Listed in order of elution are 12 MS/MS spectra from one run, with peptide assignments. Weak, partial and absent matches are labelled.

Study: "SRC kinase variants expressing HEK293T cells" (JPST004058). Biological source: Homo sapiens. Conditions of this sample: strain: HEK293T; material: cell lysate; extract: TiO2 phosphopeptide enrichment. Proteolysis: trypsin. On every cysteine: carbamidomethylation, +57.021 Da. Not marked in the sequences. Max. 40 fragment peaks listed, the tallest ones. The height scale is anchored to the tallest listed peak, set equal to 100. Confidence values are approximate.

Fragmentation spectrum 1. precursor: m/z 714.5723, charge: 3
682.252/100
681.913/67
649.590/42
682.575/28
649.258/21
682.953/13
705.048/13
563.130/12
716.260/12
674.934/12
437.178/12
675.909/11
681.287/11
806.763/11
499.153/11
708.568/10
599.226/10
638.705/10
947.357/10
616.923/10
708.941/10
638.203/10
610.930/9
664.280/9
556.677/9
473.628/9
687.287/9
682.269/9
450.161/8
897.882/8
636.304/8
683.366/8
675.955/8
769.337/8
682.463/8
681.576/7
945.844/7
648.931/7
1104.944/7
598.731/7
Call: unidentified

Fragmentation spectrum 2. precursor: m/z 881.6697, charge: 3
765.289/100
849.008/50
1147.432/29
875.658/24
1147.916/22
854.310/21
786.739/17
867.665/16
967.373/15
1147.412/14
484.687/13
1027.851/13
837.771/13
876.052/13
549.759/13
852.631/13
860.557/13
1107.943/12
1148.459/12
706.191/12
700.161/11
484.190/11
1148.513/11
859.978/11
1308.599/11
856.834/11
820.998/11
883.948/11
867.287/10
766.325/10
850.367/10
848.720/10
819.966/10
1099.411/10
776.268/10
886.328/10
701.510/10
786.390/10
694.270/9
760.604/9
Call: not identified

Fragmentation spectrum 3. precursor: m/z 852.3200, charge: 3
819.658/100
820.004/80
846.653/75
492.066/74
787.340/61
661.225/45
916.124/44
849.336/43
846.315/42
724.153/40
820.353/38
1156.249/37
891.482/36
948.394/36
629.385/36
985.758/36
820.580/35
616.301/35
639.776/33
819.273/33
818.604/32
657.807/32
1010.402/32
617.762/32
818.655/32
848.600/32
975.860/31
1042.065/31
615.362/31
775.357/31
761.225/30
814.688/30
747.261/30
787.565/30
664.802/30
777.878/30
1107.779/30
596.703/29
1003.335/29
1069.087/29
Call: unassigned

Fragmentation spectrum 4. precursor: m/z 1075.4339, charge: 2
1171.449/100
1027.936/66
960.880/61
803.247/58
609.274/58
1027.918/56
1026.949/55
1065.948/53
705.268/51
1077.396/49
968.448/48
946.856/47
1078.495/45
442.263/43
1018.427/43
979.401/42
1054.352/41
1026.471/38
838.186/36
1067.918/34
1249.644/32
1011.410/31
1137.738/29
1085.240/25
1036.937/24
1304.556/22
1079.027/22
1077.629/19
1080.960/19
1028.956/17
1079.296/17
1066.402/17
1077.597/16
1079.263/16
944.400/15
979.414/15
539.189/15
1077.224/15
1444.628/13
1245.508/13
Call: RSS(ph)QPS(ph)PTAVPASDS(ph)PPTK
Certainty: uncertain
Alternatives: RS(ph)SQPS(ph)PTAVPASDS(ph)PPTK [outside chance]
These differ only in where the modification sits.
Fragment matches, assuming the first: y4 = 442.263; b4 = 539.189; y5 = 609.274; b6-H3PO4 = 705.268; b6 = 803.247; y9 = 979.414; y10 = 1078.495; b10 = 1171.449; y13-H3PO4 = 1249.644

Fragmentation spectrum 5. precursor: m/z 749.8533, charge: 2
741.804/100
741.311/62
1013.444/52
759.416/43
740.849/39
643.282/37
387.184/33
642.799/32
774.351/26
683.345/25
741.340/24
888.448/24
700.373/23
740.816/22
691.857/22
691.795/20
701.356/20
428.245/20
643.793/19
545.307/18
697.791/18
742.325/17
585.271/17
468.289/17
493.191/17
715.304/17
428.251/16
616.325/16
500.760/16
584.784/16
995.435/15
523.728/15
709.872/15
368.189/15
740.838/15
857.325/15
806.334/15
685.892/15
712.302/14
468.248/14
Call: TLN(deam)GVSS(ph)PPHPSPK
Certainty: uncertain
Alternatives: none in contention
Fragment matches: b4 = 387.184; y4 = 428.251; b5-H2O = 468.248; y11(2+) = 585.271; p-H2O(2+) = 740.849; p-NH3(2+) = 741.340; y7 = 759.416; y9-H2O = 995.435; y9 = 1013.444

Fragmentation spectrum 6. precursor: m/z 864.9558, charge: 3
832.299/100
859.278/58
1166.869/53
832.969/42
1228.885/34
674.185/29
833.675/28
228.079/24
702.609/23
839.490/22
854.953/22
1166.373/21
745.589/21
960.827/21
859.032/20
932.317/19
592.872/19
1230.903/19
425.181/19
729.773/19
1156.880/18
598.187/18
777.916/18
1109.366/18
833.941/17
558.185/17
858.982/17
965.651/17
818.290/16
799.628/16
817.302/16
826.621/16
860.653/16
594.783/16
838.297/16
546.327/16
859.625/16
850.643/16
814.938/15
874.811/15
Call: FNDS(ph)EGDDTEET(ph)EDY(ph)RQFR
Certainty: outside chance
Alternatives: FNDS(ph)EGDDT(ph)EETEDY(ph)RQFR [outside chance]; FNDS(ph)EGDDT(ph)EET(ph)EDYRQFR [outside chance]
These differ only in where the modification sits.
Fragment matches, assuming the first: y17(3+) = 777.916; y11(2+) = 817.302; p-H3PO4(3+) = 832.299; p-NH3(3+) = 859.278; y12(2+) = 874.811; y13(2+) = 932.317; y14(2+) = 960.827; y17(2+) = 1166.373; y17(2+) 13C = 1166.869

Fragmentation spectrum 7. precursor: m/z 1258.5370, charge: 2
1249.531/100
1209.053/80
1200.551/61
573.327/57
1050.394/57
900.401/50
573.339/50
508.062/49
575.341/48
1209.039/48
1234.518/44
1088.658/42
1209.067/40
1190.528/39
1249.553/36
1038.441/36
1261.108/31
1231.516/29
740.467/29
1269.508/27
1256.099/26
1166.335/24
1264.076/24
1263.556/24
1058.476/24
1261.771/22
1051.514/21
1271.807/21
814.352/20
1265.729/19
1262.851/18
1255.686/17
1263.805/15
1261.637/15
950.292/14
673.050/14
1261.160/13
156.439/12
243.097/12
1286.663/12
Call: none found

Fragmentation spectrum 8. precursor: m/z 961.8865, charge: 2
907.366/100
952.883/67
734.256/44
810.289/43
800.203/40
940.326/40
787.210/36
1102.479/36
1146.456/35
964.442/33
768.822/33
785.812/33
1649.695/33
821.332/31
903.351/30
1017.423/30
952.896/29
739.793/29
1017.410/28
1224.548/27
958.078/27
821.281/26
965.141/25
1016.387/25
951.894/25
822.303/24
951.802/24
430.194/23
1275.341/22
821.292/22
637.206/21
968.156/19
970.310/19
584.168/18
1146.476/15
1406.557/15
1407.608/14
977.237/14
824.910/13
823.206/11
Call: ICDQPYEPVSPY(ph)SCK
Certainty: favoured
Alternatives: none in contention
Fragment matches: y4 = 637.206; y5 = 734.256; y6 = 821.292; p-H2O(2+) = 952.883; y8 = 1017.410; b9 = 1102.479; y9 = 1146.456; y11 = 1406.557

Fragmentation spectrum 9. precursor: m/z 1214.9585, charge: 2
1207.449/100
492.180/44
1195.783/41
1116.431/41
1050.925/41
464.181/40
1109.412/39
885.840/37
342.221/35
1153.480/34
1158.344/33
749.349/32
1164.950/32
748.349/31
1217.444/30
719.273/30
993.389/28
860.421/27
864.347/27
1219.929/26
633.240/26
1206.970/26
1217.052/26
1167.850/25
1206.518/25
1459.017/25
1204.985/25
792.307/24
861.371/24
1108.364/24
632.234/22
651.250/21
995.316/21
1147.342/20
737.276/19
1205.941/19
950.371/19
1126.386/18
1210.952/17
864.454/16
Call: ASSDMSASAGY(ph)EEISDPDMEEK
Certainty: uncertain
Alternatives: none in contention
Fragment matches: a5 = 464.181; b5 = 492.180; b7-H2O = 632.234; b8-H2O = 719.273; b8 = 737.276; y8 = 950.371; b11 = 1108.364; p-H2O(2+) = 1205.941

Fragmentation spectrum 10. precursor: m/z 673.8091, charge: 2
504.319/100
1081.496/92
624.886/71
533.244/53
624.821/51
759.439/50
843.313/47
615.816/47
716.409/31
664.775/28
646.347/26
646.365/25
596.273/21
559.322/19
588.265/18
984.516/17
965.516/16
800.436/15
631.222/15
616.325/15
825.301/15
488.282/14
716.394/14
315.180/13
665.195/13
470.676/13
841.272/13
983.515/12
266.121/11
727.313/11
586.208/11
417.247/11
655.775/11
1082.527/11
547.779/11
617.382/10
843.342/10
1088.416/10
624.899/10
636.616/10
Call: HQPS(ph)TPDPFLK
Certainty: outside chance
Alternatives: HQPST(ph)PDPFLK [outside chance]
These differ only in where the modification sits.
Fragment matches, assuming the first: b2 = 266.121; b8(2+) = 470.676; y4 = 504.319; b5-H3PO4 = 533.244; y10-H2O(2+) = 596.273; p-H3PO4(2+) = 624.821; b5 = 631.222; y6 = 716.394; b7-H2O = 825.301; b7 = 843.313; y9-H3PO4 = 983.515; y9 = 1081.496

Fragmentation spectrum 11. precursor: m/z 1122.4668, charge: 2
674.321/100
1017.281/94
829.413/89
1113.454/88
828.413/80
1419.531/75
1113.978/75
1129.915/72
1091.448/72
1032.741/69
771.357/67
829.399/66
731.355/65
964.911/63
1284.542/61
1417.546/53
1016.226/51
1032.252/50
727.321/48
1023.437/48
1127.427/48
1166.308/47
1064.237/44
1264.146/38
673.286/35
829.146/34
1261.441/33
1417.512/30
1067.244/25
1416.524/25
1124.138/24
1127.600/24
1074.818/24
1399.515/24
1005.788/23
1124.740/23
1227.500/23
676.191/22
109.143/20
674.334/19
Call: FIQQTYPSGGEEQAQY(ph)CR at M+2
Certainty: outside chance
Alternatives: AENNSEVGASGY(ph)GVPGPTWDR at M+1 [outside chance]; FIQQTY(ph)PSGGEEQAQYCR at M+2 [outside chance]; FIQQT(ph)YPSGGEEQAQYCR at M+2 [outside chance]
Fragment matches, assuming the first: no ion series assigned

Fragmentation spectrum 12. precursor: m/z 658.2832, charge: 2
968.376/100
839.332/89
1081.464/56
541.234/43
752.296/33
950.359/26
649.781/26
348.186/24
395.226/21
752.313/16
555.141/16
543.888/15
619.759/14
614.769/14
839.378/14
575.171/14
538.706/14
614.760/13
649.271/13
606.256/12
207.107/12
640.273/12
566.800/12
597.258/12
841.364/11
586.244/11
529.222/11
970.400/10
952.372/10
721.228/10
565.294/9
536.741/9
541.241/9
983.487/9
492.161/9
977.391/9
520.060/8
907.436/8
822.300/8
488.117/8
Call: SFLESNY(ph)FTK
Certainty: secure
Alternatives: none in contention
Backbone bonds with an ion: 6 of 9 | Protein: Zinc finger C3H1 domain-containing protein (ZFC3H1, O60293) | Residues: 1046-1055 | Taxon: Homo sapiens | Residues whose order the peaks leave open: N6-Y7, F8-K10
Fragment matches: b3 = 348.186; y3 = 395.226; y8(2+) = 541.234; y9-NH3(2+) = 606.256; y9(2+) = 614.769; p-H2O(2+) = 649.271; p-NH3(2+) = 649.781; y5 = 752.296; y6-NH3 = 822.300; y6 = 839.332; y7-H2O = 950.359; y7 = 968.376; y8 = 1081.464